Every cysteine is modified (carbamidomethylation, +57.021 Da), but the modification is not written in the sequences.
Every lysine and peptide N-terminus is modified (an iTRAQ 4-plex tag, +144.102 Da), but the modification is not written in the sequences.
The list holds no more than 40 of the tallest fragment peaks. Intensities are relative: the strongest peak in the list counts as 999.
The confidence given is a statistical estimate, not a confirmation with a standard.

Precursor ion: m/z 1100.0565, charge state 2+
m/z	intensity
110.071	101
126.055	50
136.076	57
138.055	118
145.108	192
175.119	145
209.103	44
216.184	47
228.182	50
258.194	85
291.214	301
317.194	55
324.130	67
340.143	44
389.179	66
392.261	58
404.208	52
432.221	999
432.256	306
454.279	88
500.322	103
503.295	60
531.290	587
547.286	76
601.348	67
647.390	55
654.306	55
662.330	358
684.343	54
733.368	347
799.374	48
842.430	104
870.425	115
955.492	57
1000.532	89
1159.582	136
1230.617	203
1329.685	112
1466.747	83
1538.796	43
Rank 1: ATDVMAHVAGFTVAHDVSAR
Assignment confidence: 99%
Not ruled out: -
Elemental formula: C92[13C]3H151N28[15N]O29S | Calculated monoisotopic mass: 2198.1024 Da | From protein: Oxaloacetate tautomerase Fahd2a, mitochondrial (Fahd2a, Q3TC72) | Residues whose order the peaks leave open: A1-T2, G10-F11, T12-A14, V17-A19
Fragment matches: 110.071 [imm. H], 145.108 [cleaved tag], 175.119 [y1+], 209.103 [int. AH], 317.194 [b2+], 324.130 [int. AHD], 340.143 [int. MAH], 432.221 [b3+], 432.256 [y4+], 503.295 [a4+], 531.290 [b4+], 547.286 [y5+], 662.330 [b5+], 684.343 [y6+], 733.368 [b6+], 842.430 [a7+], 870.425 [b7+], 955.492 [y9+], 1159.582 [y11+], 1230.617 [y12+], 1329.685 [y13+], 1466.747 [y14+]

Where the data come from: Source species: Mus musculus. Sample conditions: material: sperm; itraq mix: Cmtm4 knockout and wild type. The peptides come from proteins digested with trypsin. Data were collected on Q Exactive.